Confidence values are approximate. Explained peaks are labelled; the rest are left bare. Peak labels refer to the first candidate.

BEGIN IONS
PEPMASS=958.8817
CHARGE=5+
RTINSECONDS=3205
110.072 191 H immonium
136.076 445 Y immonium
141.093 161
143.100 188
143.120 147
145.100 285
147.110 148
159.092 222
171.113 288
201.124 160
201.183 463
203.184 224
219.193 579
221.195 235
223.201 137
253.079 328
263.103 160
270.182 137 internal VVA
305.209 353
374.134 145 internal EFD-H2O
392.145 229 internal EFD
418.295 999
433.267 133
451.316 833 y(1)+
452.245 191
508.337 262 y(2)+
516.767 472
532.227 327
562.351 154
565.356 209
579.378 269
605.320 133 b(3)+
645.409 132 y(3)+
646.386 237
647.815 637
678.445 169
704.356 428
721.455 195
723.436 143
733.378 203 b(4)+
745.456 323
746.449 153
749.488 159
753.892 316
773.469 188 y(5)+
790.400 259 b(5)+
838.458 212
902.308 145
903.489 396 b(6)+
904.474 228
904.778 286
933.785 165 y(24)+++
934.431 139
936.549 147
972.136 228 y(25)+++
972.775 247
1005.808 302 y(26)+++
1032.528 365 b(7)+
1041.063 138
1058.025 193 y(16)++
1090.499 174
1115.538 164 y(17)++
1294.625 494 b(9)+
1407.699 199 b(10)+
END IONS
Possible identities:
- (itraq8)-GNEQGLEFDLVVAVTDGAADAALDGLHENTEFNHYGAHGK(itraq8) [high, 90%]
Chemical formula: C195[13C]14H317N57[15N]2O70
Monoisotopic mass: 4789.3470 Da
Mass error: +5.2 ppm
Bonds covered: 16 of 39
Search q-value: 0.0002
Order not shown by the fragments: G1-E3, F8-D9, V11-V14, G17-L23, G25-Y35, G36-A37

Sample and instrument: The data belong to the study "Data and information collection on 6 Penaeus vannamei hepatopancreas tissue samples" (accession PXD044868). Sample source (organism): Penaeus vannamei. Sample conditions: material: hepatopancreas; treatment: white spot syndrome virus infection; time: 12 h post infection. Protease: trypsin. Run on Q Exactive HF.